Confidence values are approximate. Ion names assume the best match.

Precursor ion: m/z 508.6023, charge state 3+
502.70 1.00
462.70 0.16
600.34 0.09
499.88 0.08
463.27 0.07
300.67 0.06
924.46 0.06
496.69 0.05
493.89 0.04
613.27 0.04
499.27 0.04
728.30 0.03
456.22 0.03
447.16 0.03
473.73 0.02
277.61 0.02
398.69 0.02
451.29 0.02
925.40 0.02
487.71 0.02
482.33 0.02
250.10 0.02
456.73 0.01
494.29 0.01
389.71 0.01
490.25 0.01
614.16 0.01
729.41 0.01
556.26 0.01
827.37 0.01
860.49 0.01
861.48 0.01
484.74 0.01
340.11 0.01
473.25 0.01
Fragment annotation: 613.27 y5; 728.30 y6; 827.37 y7; 924.46 y8; 462.70 y8²⁺; 499.27 b2; 600.34 b3; 300.67 b3²⁺; 398.69 b5²⁺; 456.22 b6²⁺; 447.16 b6-H2O²⁺; 502.70 prec-H2O³⁺; 614.16 y5 isotope; 729.41 y6 isotope; 925.40 y8 isotope
Candidate sequences:
1) [TMTpro]-GHTPVDGFYAR	99%
Modifications: a TMTpro tag on the N-terminus
Elemental formula: C63[13C]7H103N17[15N]2O19
Theoretical neutral mass: 1522.7853 Da
Error: -0.2 ppm
Observed mass: 1522.785 Da
Order taken from the database: G1-H2, G7-R11

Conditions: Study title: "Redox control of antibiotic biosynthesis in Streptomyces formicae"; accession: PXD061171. Sample: Streptomyces formicae. The sample: material: whole-cell biomass; medium: SFM agar; time: 5 days growth. Digestion of the proteins employed trypsin. MS2 spectra: CID, acquired on Orbitrap Eclipse. Fragment masses are of low resolution, good to about 0.5 m/z.